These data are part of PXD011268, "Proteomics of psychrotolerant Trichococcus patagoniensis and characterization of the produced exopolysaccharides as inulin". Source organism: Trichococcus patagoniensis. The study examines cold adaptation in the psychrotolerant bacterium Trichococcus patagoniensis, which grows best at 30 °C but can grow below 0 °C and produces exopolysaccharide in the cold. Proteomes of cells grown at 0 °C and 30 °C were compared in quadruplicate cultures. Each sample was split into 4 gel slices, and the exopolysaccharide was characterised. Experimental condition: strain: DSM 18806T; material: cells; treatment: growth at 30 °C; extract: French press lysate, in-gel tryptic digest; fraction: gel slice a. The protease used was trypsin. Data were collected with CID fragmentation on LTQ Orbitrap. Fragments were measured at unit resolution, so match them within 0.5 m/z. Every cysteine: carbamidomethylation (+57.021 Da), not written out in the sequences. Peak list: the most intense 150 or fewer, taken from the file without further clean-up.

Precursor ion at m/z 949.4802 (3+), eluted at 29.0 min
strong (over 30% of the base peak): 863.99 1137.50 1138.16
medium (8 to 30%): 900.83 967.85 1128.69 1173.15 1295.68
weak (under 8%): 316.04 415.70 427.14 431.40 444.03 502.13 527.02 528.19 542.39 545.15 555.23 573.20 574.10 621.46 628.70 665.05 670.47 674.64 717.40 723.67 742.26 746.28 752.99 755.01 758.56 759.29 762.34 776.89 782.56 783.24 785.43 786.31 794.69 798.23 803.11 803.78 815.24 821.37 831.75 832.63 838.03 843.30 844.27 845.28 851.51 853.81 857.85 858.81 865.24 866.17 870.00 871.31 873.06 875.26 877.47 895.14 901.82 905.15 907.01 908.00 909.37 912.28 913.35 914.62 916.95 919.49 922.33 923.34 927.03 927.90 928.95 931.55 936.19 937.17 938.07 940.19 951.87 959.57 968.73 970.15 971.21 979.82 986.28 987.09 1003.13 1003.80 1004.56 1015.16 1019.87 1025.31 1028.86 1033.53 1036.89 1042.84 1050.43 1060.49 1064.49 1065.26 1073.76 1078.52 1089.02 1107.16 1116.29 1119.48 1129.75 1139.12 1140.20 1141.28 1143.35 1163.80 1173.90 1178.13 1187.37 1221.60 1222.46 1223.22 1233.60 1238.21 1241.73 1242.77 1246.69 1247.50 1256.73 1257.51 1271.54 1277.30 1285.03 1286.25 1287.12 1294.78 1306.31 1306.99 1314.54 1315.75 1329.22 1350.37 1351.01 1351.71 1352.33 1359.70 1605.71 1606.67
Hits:
  AGEPFAPGANPMHGRDTHGALASLSSVAK | very high, 99%
Chemical formula: C122H192N38O39S
Precursor error: +9.1 ppm
Share of listed intensity explained: 47%
Protein: Formate acetyltransferase (C8U37_10827, A0A2T5IKY9)
Position in protein: 613-641
Taxon: Trichococcus patagoniensis
Residues the ladder does not order: A1-G2, P11-H13, G14-H18, G19-K29
Annotated peaks: 573.20: b6, 574.10: b6 13C, 782.56: y24^3, 785.43: y16^2, 863.99: y26^3, 900.83: b28^3 or y27-18^3, 907.01: y27^3, 922.33: b18^2, 967.85: y19^2, 1025.31: y20^2, 1060.49: y21^2, 1089.02: y22^2, 1128.69: y23-18^2, 1137.50: y23^2, 1173.15: y24^2, 1246.69: y25^2, 1256.73: b26-18^2